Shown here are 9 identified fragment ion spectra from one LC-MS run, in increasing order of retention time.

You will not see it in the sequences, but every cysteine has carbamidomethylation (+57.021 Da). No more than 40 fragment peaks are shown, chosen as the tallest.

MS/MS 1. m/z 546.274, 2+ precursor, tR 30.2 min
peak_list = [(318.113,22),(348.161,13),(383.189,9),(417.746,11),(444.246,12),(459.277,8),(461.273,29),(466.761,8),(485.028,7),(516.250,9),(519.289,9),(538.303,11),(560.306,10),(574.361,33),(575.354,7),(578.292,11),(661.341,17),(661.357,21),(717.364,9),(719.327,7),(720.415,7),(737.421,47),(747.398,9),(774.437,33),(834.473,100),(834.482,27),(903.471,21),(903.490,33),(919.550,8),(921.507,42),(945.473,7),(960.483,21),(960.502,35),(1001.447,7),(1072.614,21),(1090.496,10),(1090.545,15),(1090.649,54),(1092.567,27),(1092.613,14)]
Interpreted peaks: 661.357 y6, 774.437 y7 +L, 903.471 y8 +E, 960.502 y9 +G, 318.113 b3 +MGE
Likeliest peptide: MGELNSLAEK
Certainty: high
Calculated monoisotopic mass: 1090.5329 Da
Taxon: Chryseobacterium nematophagum
Precursor neutral mass: 1090.533 Da

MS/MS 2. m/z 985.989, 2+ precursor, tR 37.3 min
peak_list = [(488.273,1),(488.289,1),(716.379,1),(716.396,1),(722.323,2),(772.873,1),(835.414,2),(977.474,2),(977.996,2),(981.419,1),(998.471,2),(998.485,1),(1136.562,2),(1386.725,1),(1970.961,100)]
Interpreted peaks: 488.289 y5, 716.396 y7 +ID, 1136.562 y11, 722.323 b7, 835.414 b8 +L, 998.471 b9 +Y, 977.474 p-NH3 2+, 1970.961 p
Likeliest peptide: GGNENIHLYAADIDGGNLK
Certainty: high
Calculated monoisotopic mass: 1969.9494 Da
Precursor neutral mass: 1969.963 Da

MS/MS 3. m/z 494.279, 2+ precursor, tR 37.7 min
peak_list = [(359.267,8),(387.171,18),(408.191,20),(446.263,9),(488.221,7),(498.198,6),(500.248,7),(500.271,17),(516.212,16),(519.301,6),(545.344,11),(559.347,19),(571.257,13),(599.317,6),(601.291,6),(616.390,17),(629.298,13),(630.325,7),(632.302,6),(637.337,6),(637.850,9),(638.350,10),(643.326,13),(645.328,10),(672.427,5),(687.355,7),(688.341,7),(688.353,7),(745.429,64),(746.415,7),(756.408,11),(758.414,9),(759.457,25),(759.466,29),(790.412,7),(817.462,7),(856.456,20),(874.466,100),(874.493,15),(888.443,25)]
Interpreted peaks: 359.267 y3 +IVK, 545.344 y4 +W, 616.390 y5 +A, 745.429 y6 +E, 874.466 y7 +E, 629.298 b5, 856.456 y7-H2O, 387.171 int(EAW), 516.212 int(EEAW)
Likeliest peptide: IEEAWIVK
Certainty: very high
Calculated monoisotopic mass: 986.5437 Da
Precursor neutral mass: 986.543 Da

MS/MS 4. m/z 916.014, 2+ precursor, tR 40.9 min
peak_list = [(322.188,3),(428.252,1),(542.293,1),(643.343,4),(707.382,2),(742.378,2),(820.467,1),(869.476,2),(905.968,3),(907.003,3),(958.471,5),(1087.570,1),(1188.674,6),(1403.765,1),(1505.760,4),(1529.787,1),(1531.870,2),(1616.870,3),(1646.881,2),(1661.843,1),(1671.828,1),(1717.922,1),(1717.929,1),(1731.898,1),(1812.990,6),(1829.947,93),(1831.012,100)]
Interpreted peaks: 707.382 y6, 820.467 y7 +I, 1188.674 y11, 1403.765 y13 +NT, 1531.870 y14 +K, 1646.881 y15 +D, 1717.922 y16 +A, 428.252 b4, 542.293 b5 +N, 643.343 b6 +T, 907.003 p-H2O 2+, 1831.012 p
Likeliest peptide: LADKNTPTGLIAYQLGR
Certainty: high
Calculated monoisotopic mass: 1829.9999 Da
Taxon: Chryseobacterium nematophagum
Precursor neutral mass: 1830.013 Da

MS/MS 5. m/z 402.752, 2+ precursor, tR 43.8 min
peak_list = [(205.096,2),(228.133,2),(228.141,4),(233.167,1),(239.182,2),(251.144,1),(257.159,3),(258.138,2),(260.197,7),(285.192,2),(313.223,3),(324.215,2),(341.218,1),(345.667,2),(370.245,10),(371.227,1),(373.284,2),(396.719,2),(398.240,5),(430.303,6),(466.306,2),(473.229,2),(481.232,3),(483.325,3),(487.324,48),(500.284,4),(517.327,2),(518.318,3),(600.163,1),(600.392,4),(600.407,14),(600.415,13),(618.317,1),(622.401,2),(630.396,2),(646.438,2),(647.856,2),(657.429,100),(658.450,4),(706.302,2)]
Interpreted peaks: 260.197 y2 +LK, 373.284 y3 +I, 430.303 y4 +G, 487.324 y5 +G, 600.407 y6 +I, 657.429 y7 +G, 205.096 b2 +FG, 228.133 int(GIG), 341.218 int(IGGI)
Likeliest peptide: FGIGGILK
Certainty: very high
Calculated monoisotopic mass: 803.4905 Da
Taxon: Chryseobacterium nematophagum
Precursor neutral mass: 803.489 Da

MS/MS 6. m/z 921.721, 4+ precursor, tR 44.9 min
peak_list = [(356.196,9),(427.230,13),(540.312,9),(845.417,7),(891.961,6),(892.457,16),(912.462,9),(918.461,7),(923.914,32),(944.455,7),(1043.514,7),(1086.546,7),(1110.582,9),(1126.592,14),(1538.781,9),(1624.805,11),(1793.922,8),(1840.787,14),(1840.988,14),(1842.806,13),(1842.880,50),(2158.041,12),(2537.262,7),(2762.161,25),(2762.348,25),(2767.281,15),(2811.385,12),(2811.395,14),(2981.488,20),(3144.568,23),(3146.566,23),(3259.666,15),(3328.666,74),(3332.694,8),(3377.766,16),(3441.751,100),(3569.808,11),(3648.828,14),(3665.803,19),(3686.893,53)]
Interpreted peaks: 1624.805 y13, 2537.262 y21, 2811.385 y23 +HH, 2981.488 y25 +GI, 3144.568 y26 +Y, 1086.546 y27 3+ +I, 3328.666 y28 +A, 3441.751 y29 +L, 3569.808 y30 +Q, 356.196 b3 +NQL, 427.230 b4 +A, 540.312 b5 +I, 3377.766 y29-CH4SO
Likeliest peptide: NQLAIYGIHHLGDEEIQKYAVEM(ox)LKDQEQVR
Certainty: high
Calculated monoisotopic mass: 3682.8413 Da
Taxon: Chryseobacterium nematophagum
Precursor neutral mass: 3682.855 Da

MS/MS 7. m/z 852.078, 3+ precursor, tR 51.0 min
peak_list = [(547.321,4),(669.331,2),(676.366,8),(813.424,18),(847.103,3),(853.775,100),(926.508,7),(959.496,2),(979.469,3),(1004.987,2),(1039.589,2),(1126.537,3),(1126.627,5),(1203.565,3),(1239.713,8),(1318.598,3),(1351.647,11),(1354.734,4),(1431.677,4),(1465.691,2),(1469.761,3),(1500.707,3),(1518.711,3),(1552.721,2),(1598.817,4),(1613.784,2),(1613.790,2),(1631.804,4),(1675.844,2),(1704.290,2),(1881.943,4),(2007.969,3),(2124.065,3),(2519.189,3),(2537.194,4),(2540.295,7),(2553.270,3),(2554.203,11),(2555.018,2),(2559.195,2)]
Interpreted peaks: 669.331 y6, 979.469 y8 +YF, 1126.537 y9 +F, 1351.647 y11 +PQ, 1465.691 y12 +N, 1552.721 y13 +S, 2007.969 y17, 1203.565 b11, 2554.203 p
Likeliest peptide: QSAM(ox)LDNLLSNPQFYFANEHAK
Certainty: high
Calculated monoisotopic mass: 2553.1958 Da
Precursor neutral mass: 2553.212 Da

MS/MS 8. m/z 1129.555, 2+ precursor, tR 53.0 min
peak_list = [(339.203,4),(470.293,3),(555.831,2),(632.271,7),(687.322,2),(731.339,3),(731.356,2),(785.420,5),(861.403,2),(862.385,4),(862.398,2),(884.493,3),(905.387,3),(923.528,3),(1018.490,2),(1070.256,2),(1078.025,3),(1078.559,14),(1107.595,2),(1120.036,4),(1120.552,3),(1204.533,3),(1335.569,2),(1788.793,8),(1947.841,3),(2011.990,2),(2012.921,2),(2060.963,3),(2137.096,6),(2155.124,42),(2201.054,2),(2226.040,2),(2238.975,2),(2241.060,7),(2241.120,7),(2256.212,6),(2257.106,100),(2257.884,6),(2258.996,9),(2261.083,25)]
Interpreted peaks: 632.271 y6, 731.339 y7 +V, 862.385 y8 +M, 1204.533 y11 +NEV, 1335.569 y12 +M, 1788.793 y16, 470.293 b5
Likeliest peptide: VVISAPENIMNEVMVDNNGGR
Certainty: high
Calculated monoisotopic mass: 2257.0831 Da
Precursor neutral mass: 2257.095 Da

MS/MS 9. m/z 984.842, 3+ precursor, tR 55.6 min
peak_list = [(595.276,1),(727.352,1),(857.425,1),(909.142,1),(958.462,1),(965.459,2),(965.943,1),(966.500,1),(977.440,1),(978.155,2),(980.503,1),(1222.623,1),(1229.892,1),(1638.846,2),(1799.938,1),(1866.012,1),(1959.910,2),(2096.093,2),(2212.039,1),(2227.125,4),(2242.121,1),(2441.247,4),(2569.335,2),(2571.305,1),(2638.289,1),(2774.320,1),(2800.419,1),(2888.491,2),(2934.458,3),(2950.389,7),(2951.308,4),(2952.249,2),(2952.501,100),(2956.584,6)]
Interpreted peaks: 1638.846 y16, 1866.012 y18 +VK, 2096.093 y20 +TE, 2227.125 y21 +M, 2441.247 y23 +TL, 2569.335 y24 +Q, 857.425 b9, 958.462 b10 +T, 1799.938 b17, 595.276 b7-H2O, 2952.501 p
Likeliest peptide: GPTGAQTLMTEVKPFQLGSM(ox)FAQAGAGLK
Certainty: high
Calculated monoisotopic mass: 2951.4885 Da
Taxon: Chryseobacterium nematophagum
Precursor neutral mass: 2951.504 Da

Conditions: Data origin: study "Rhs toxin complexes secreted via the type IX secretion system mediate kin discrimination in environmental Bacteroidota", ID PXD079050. The sample originates from Chryseobacterium nematophagum. Sample details: material: culture supernatant (secreted proteins); time: overnight culture; extract: TCA precipitation. Digest: trypsin. Instrument: timsTOF HT.